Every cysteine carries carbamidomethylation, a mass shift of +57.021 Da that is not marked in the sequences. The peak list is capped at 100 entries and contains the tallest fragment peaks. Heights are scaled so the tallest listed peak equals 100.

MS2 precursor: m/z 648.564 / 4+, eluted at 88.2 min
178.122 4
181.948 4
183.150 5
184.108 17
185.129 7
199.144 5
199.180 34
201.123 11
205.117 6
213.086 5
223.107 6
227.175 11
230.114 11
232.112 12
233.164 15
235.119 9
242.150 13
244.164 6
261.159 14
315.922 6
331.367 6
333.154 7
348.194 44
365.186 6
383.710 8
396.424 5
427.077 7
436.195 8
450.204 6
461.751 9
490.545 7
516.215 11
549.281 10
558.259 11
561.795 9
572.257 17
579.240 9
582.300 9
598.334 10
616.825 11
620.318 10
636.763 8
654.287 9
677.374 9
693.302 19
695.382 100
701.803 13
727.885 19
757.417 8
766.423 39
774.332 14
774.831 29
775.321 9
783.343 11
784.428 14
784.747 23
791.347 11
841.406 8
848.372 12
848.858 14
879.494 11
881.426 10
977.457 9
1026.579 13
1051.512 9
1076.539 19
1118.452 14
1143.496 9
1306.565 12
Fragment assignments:
598.334: y6
695.382: y7
348.194: y7 2+
766.423: y8
383.710: y8 2+
879.494: y9
1026.579: y10
841.406: b7
701.803: b11 2+
783.343: b12 2+
677.374: y7-H2O
1051.512: y18-H2O 2+
693.302: b11-NH3 2+
774.332: b12-H2O 2+
774.831: b12-NH3 2+
848.372: b13-NH3 2+
232.112: a2
185.129: IA internal
213.086: PD internal
233.164: FI-CO internal
261.159: FI internal
436.195: PSGHG internal
549.281: PSGHGL internal
582.300: PDNRV internal
Candidate sequences:
#1 QMPDNRVQCCLYFIAPSGHGLK | 0.90
Calculated mass: 2590.2243 Da
Explained intensity: 48%
Bonds covered: 7 of 21
Source protein: Septin-7 (Septin7, O55131)
Neutral mass: 2590.227 Da

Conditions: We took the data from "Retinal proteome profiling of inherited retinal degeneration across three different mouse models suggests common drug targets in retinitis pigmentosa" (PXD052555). Sampled organism(s): Mus musculus. The sample: material: retina; genotype: Pde6b rd10 homozygous; health: retinitis pigmentosa model; time: postnatal day 38; setting: dark rearing to postnatal day 28, then cyclic light rearing for 9 days; sex: male. Proteins were subjected to digestion with trypsin. Recorded with HCD fragmentation (instrument: Q Exactive).